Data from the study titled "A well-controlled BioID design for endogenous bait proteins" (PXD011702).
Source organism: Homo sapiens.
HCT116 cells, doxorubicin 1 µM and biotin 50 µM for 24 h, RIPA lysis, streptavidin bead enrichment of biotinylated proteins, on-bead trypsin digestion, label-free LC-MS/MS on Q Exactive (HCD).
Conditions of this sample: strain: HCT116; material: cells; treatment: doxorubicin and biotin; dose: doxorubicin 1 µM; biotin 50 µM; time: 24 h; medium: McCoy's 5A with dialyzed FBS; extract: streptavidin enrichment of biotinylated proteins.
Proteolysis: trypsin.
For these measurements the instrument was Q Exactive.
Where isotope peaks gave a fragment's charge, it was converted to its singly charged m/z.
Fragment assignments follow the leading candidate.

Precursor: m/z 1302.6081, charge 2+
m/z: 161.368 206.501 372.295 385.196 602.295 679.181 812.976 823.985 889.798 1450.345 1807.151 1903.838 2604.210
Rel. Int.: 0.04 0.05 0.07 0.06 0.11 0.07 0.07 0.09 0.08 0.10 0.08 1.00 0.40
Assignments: 1903.84 -> y17, 602.30 -> b7, 385.20 -> b4-H2O, 2604.21 -> precursor
Leading candidate: SIMAAAGVPVVEGYHGEDQSDQCLK (uncertain, 60%)
Measured neutral mass: 2603.202 Da